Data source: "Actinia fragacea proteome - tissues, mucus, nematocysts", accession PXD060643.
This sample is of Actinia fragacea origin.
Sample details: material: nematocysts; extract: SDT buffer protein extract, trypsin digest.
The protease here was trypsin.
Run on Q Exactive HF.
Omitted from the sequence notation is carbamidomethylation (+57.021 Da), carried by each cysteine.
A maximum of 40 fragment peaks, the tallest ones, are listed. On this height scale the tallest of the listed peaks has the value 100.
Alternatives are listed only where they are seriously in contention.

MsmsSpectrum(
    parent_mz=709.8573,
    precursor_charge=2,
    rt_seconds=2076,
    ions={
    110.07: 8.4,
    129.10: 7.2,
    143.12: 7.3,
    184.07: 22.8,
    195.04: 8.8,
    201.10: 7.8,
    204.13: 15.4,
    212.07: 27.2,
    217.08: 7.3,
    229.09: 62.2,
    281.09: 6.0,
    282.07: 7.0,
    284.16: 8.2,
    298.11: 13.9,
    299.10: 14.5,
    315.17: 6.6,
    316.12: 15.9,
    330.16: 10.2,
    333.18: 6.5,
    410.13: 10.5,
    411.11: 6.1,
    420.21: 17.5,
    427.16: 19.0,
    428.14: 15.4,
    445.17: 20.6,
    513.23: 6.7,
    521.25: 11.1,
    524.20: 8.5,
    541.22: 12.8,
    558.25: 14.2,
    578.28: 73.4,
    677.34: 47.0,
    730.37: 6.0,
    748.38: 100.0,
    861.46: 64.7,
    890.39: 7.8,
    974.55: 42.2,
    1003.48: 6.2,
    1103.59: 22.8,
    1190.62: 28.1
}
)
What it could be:
1) NNSELIAVGTSEGK (0.99)
Molecular formula: C58H99N17O24 | Theoretical neutral mass: 1417.7049 Da | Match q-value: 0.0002 | From protein: Uncharacterized protein LOC116294664 isoform X1 (LOC116294664, A0A6P8HZX9) | Residues: 149-162
Peaks accounted for:
204.13  y2
333.18  y3
420.21  y4
521.25  y5
578.28  y6
677.34  y7
748.38  y8
861.46  y9
974.55  y10
1103.59  y11
1190.62  y12
229.09  b2
316.12  b3
445.17  b4
558.25  b5
129.10  y1-H2O
315.17  y3-H2O
730.37  y8-H2O
212.07  b2-NH3
298.11  b3-H2O
299.10  b3-NH3
427.16  b4-H2O
428.14  b4-NH3
541.22  b5-NH3
201.10  a2
217.08  internal SE
330.16  internal SEL